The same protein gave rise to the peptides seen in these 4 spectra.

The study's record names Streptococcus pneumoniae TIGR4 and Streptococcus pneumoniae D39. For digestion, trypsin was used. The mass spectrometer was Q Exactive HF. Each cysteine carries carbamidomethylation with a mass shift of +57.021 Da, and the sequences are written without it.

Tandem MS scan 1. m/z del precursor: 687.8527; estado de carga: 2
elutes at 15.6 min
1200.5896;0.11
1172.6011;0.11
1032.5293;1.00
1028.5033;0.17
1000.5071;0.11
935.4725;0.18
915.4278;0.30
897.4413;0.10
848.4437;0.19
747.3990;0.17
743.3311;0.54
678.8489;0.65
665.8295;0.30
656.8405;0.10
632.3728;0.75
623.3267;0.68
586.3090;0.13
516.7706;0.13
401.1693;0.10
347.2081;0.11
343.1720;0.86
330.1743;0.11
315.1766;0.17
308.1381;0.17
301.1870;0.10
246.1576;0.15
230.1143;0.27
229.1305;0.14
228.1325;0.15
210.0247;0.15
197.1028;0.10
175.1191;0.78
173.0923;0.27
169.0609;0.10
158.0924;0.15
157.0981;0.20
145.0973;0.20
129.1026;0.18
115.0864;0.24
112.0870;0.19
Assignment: EGRPSTDATLTAR
Match probability: 99%
What each peak is: immonium R-NH3 (112.0870) | int(AT-CO) (145.0973) | y1-NH3 (158.0924) | b2-H2O (169.0609) | int(AT) (173.0923) | y1 (175.1191) | y2-NH3 (229.1305) | y2 (246.1576) | a3 (315.1766) | y3-NH3 (330.1743) | b3 (343.1720) | y3 (347.2081) | int(PSTD) (401.1693) | y10++ (516.7706) | y11-NH3++ (586.3090) | y12++ (623.3267) | y6 (632.3728) | parent-H2O++ (678.8489) | b7 (743.3311) | y7 (747.3990) | y8 (848.4437) | b9 (915.4278) | y9 (935.4725) | a10 (1000.5071) | b10 (1028.5033) | y10 (1032.5293) | b12 (1200.5896)

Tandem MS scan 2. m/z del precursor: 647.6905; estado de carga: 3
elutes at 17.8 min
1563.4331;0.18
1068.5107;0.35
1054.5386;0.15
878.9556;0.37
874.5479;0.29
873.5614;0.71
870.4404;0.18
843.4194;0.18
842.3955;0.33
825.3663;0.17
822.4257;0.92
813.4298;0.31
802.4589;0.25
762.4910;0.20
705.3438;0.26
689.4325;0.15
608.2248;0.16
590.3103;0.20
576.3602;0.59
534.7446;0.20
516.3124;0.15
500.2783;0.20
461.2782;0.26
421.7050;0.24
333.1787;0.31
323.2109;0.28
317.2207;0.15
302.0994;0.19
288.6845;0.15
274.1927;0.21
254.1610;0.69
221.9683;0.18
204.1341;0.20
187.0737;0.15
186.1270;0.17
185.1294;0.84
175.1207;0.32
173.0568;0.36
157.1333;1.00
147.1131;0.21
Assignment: ALLPRPPKPEHDEKGEK
Match probability: 99%
What each peak is: y1 (147.1131) | a2 (157.1333) | b2 (185.1294) | int(GE) (187.0737) | int(PR) (254.1610) | int(PPK) (323.2109) | y3 (333.1787) | y7++ (421.7050) | y4 (461.2782) | y9++ (534.7446) | int(PRPPK) (576.3602) | y5 (590.3103) | y6 (705.3438) | y14-H2O++ (813.4298) | y14++ (822.4257) | y7-NH3 (825.3663) | y7 (842.3955) | y15-NH3++ (870.4404) | b8 (873.5614) | y15++ (878.9556) | y9 (1068.5107)

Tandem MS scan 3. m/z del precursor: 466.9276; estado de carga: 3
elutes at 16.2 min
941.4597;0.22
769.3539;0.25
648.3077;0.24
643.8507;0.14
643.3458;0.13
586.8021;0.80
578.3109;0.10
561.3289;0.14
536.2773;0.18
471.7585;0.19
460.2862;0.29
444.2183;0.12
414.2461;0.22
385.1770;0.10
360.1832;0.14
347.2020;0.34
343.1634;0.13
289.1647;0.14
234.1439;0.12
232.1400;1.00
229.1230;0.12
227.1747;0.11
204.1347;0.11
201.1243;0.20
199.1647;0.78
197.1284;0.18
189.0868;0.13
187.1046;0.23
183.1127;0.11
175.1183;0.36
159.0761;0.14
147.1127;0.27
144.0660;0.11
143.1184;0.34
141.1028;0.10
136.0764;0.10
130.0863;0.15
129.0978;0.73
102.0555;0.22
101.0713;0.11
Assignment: LITEDKVRPDGR
Match probability: 99%
What each peak is: immonium E (102.0555) | y1 (175.1183) | b2 (227.1747) | y2 (232.1400) | y7++ (414.2461) | y4 (444.2183) | y8++ (471.7585) | y9++ (536.2773) | y10++ (586.8021) | y11++ (643.3458) | y11++ iso1 (643.8507)

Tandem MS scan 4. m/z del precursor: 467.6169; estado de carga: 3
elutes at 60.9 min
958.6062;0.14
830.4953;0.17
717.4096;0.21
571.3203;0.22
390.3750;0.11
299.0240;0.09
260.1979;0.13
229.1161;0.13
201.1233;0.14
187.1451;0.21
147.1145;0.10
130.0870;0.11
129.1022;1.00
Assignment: IDTIKIDVDKIK
Match probability: 99%
What each peak is: y1-H2O (129.1022) | y1-NH3 (130.0870) | y1 (147.1145) | a2 (201.1233) | b2 (229.1161) | y2 (260.1979) | b10++ (571.3203) | y6 (717.4096) | y7 (830.4953) | y8 (958.6062)

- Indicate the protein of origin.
  Polyribonucleotide nucleotidyltransferase (pnp, Q04LT4, Streptococcus pneumoniae).

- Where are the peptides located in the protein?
  EGRPSTDATLTAR (79-91), LITEDKVRPDGR (311-322), IDTIKIDVDKIK (558-569), ALLPRPPKPEHDEKGEK (694-710).

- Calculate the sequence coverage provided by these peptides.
  Sequence coverage is 7% (54 of 737 residues).